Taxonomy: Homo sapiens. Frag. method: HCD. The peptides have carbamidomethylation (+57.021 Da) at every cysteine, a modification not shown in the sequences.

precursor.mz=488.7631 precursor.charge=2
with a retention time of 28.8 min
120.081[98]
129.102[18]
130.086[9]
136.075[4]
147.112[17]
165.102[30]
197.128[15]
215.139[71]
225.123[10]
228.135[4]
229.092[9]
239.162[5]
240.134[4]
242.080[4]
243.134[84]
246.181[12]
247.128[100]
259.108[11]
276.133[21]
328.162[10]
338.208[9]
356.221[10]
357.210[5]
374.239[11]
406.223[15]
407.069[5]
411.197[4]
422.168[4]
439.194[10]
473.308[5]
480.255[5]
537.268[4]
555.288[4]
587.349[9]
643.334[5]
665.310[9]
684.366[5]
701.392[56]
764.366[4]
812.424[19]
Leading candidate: FQNNVQVK
Conf.: 0.99
Calculated mass: 975.5138 Da
Error: -2.2 ppm
Bonds covered: 6 of 7
Source protein: Protein OS-9 (OS9, Q13438)
Position in protein: 350-357
Organism: Homo sapiens
Precursor neutral mass: 975.512 Da
Residues the ladder does not order: F1-Q2
Interpreted peaks:
147.11  y_1
246.18  y_2
374.24  y_3
473.31  y_4
587.35  y_5
701.39  y_6
276.13  b_2
129.10  y_1-H2O
130.09  y_1-NH3
357.21  y_3-NH3
684.37  y_6-NH3
812.42  y_7-NH3
259.11  b_2-NH3
328.16  internal NNV
120.08  immonium F